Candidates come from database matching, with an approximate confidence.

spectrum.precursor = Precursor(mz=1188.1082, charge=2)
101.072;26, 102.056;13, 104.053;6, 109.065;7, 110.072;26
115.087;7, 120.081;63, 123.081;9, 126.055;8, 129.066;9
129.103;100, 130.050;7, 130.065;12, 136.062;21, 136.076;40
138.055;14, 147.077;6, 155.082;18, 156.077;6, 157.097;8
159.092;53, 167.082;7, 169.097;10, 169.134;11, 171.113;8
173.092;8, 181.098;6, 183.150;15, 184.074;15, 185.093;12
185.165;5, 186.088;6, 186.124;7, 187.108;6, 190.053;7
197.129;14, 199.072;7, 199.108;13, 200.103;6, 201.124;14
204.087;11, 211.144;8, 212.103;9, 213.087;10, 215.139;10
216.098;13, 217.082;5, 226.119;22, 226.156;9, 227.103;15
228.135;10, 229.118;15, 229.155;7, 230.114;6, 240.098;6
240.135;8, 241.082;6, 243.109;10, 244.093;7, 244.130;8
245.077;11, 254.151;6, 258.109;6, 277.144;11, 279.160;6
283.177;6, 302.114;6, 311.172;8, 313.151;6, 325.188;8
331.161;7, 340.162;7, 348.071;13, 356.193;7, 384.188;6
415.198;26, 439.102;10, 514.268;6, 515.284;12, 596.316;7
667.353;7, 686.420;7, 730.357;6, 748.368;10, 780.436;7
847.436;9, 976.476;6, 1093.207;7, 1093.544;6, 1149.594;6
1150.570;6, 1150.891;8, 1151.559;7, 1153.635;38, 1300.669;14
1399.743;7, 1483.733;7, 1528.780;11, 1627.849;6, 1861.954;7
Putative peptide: IDWVSFVEVM[Oxidation]PQNQKAIGNAL
Assignment confidence: 0.90
Also possible: none
Elemental formula: C107H167N27O32S
Monoisotopic mass: 2374.1991 Da
Share of listed intensity explained: 32%
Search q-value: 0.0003
Protein match: ATP synthase peripheral stalk subunit d, mitochondrial (Atp5pd, Q9DCX2)
Protein positions: 11-31
Peak annotations: 686.420 [y7+] | 1153.635 [y11+] | 1300.669 [y12+] | 1399.743 [y13+] | 1528.780 [y14+] | 1627.849 [y15+] | 1861.954 [y17+] | 229.118 [b2+] | 415.198 [b3+] | 514.268 [b4+] | 748.368 [b6+] | 847.436 [b7+] | 976.476 [b8+] | 356.193 [y4-H2O+] | 730.357 [b6-H2O+] | 201.124 [a2+] | 243.109 [int(GNA)] | 340.162 [int(PQN)] | 596.316 [int(PQNQK)] | 667.353 [int(PQNQKA)] | 101.072 [imm. Q] | 102.056 [imm. E] | 104.053 [imm. M] | 120.081 [imm. F] | 159.092 [imm. W]

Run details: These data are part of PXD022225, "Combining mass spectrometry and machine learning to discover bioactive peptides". Sample source (organism): Mus musculus. Recorded for this sample: material: brain; strain: C57BL/KS; genotype: Lepr db/+; health: lean control; time: age 15 weeks. Prep note: protease digestion skipped. MS2 fragmentation method: HCD.